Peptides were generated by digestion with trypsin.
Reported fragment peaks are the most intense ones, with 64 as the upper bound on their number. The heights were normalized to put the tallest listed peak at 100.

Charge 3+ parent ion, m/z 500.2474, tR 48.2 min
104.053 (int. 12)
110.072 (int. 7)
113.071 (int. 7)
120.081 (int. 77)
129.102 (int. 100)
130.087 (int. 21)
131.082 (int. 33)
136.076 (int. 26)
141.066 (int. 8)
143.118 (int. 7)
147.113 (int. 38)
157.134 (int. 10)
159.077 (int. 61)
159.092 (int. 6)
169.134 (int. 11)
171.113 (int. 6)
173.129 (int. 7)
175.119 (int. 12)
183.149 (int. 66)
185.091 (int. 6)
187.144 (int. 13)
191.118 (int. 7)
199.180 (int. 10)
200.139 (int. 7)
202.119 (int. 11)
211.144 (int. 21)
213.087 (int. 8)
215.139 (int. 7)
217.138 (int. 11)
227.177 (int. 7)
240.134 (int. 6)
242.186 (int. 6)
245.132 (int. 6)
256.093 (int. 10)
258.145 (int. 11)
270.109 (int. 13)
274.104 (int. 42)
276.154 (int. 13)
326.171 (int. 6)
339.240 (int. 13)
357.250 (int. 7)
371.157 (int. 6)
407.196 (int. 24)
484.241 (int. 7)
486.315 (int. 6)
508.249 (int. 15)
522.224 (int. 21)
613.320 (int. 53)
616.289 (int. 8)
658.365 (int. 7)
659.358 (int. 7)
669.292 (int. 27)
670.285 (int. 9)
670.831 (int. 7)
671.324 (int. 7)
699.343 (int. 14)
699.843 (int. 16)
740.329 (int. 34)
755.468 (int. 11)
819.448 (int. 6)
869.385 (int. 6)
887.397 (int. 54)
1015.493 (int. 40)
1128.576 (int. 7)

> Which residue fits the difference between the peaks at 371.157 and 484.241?
For a gap of 113.084, the match is leucine or isoleucine (L/I), with residue mass 113.084.

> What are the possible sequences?
TGDPIKFAFDMEK (0.99)

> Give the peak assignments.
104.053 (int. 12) imm. M
110.072 (int. 7) none
113.071 (int. 7) none
120.081 (int. 77) imm. F
129.102 (int. 100) y1-H2O+
130.087 (int. 21) y1-NH3+
131.082 (int. 33) a2+
136.076 (int. 26) none
141.066 (int. 8) b2-H2O+
143.118 (int. 7) none
147.113 (int. 38) y1+
157.134 (int. 10) none
159.077 (int. 61) b2+
159.092 (int. 6) none
169.134 (int. 11) none
171.113 (int. 6) none
173.129 (int. 7) none
175.119 (int. 12) none
183.149 (int. 66) internal-PI-CO
185.091 (int. 6) internal-DP-CO
187.144 (int. 13) none
191.118 (int. 7) none
199.180 (int. 10) none
200.139 (int. 7) none
202.119 (int. 11) none
211.144 (int. 21) internal-PI
213.087 (int. 8) internal-DP
215.139 (int. 7) none
217.138 (int. 11) none
227.177 (int. 7) none
240.134 (int. 6) none
242.186 (int. 6) internal-IK
245.132 (int. 6) none
256.093 (int. 10) b3-H2O+
258.145 (int. 11) y2-H2O+
270.109 (int. 13) internal-GDP
274.104 (int. 42) b3+
276.154 (int. 13) y2+
326.171 (int. 6) internal-DPI
339.240 (int. 13) internal-PIK
357.250 (int. 7) none
371.157 (int. 6) b4+
407.196 (int. 24) y3+
484.241 (int. 7) b5+
486.315 (int. 6) none
508.249 (int. 15) y8++
522.224 (int. 21) y4+
613.320 (int. 53) y10++
616.289 (int. 8) none
658.365 (int. 7) none
659.358 (int. 7) none
669.292 (int. 27) y5+
670.285 (int. 9) none
670.831 (int. 7) y11++
671.324 (int. 7) none
699.343 (int. 14) y12++
699.843 (int. 16) y12++ 13C
740.329 (int. 34) y6+
755.468 (int. 11) none
819.448 (int. 6) none
869.385 (int. 6) y7-H2O+
887.397 (int. 54) y7+
1015.493 (int. 40) y8+
1128.576 (int. 7) y9+

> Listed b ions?
b2, b3, b4 and b5.